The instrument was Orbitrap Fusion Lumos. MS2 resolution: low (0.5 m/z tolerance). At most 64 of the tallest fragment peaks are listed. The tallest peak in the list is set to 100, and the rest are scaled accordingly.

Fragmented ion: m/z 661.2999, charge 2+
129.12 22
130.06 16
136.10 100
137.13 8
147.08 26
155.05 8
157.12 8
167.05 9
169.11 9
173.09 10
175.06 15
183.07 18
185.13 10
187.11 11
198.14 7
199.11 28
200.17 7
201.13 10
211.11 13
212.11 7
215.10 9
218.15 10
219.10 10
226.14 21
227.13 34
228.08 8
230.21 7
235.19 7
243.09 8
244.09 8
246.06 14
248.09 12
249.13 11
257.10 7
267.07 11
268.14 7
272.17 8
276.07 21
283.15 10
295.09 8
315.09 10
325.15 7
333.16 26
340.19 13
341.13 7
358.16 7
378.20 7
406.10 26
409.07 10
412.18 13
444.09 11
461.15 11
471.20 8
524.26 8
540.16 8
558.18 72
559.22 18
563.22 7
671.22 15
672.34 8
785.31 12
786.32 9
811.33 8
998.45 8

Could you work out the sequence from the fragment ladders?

Given a precursor m/z of 661.2999 and a charge of 2+, the neutral mass equals 1320.585 Da.

In the y series, reading runs from the C-terminus and begins at water plus a proton (19.018):
y1 147.08: +128.06 = K/Q
y2 276.07: +128.99 = E
y3 333.16: +57.09 = G
y4 461.15: +127.99 = K/Q
y5 558.18: +97.03 = P
y6 671.22: +113.04 = L/I
y7 785.31: +114.09 = N
The whole peptide (MH+) lies 536.28 above the last y ion, matching an open gap

b ladder, starting at 1.007 for a proton, read from the N-terminus:
b2 243.09: +242.08 = a gap consistent with E + L/I, or K/Q + N
b3 406.10: +163.01 = Y

Given the precursor mass, the b ion at 406.10 and the y ion at 785.31 break bonds that are 131.19 apart: M

Sequence with mass gaps: [gap 242.08]YMNLP(K/Q)GE(K/Q). Leu and Ile weigh the same, so both are written L.

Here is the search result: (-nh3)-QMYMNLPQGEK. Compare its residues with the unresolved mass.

- (-nh3)-QM: calculated 242.073, observed 242.08
Its calculated mass is 1320.584 Da, and the precursor gives 1320.585.

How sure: very strong
Annotation: y1-18 (129.12), immonium Y (136.10), y1 (147.08), a2 (215.10), b2 (243.09), y2 (276.07), y3-18 (315.09), y3 (333.16), a3 (378.20), b3 (406.10), y4-17 (444.09), y4 (461.15), y5-18 or y9(2+) (540.16), y5 (558.18), y5 M+1 (559.22), y6 (671.22), y6 M+1 (672.34), y7 (785.31)